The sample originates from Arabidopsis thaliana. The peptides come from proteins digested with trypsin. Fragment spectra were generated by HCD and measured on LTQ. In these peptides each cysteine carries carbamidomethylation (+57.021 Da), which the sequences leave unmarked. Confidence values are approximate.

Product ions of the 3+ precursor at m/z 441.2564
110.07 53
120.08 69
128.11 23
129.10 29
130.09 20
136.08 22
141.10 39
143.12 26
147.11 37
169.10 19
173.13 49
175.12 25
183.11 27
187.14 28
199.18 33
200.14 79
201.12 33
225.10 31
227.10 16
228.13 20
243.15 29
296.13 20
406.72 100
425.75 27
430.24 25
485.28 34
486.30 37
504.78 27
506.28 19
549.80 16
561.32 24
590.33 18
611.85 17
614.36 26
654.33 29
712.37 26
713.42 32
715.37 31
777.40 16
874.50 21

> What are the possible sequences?
VTLSAHVQPITR
Posterior probability: 99%

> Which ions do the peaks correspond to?
immonium H	110.07
a2	173.13
y1	175.12
b2-H2O	183.11
b2	201.12
int(SAH)	296.13
y7^2	425.75
y4	486.30
y9^2	504.78
y10^2	561.32
y11^2	611.85
y5	614.36
y6	713.42

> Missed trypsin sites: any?
Zero missed sites.

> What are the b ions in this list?
b2.

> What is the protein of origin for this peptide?
DExH-box ATP-dependent RNA helicase DExH12 (BRR2A, Q9SYP1), residues 1208 to 1219 (not unique: other genes encoding it, 3).